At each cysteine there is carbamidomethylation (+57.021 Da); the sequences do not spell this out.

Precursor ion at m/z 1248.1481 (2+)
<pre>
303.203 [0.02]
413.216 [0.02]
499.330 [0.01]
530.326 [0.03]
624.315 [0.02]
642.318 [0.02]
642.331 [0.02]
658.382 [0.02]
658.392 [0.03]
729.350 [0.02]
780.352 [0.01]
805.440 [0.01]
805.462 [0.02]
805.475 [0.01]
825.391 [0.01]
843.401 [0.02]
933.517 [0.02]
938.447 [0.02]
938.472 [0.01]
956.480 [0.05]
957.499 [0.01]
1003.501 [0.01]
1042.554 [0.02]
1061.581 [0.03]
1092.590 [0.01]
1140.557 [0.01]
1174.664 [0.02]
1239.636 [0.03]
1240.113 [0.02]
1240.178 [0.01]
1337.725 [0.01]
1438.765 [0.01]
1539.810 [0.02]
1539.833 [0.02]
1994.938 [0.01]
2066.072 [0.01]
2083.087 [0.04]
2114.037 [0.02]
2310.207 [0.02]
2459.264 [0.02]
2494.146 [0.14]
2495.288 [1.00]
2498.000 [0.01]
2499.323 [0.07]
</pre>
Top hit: ANQVTQSNITTYLQQFQNLGVK
P(correct): 0.99
Competing matches: none
Elemental formula: C109H175N31O36
Mass error: +0.0 ppm
Intensity explained: 76%
Backbone bonds with an ion: 15 of 21
Observed mass: 2494.282 Da
Order not shown by the fragments: A1-N2, Q3-V4, T5-Q6, N18-L19, G20-K22
Assignments:
303.20 y3
530.33 y5
658.39 y6
805.46 y7
933.52 y8
1061.58 y9
1174.66 y10
1337.73 y11
1438.77 y12
1539.81 y13
2083.09 y18
2310.21 y20
413.22 b4
642.32 b6
729.35 b7
843.40 b8
956.48 b9
2066.07 y18-NH3
624.32 b6-H2O
825.39 b8-H2O
938.47 b9-H2O
1140.56 b11-H2O
1239.64 prec-NH3^2+
2495.29 prec

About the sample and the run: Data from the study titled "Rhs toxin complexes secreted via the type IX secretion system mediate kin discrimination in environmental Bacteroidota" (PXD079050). The analysed material came from Chryseobacterium nematophagum. The digesting enzyme was trypsin. Run on timsTOF HT.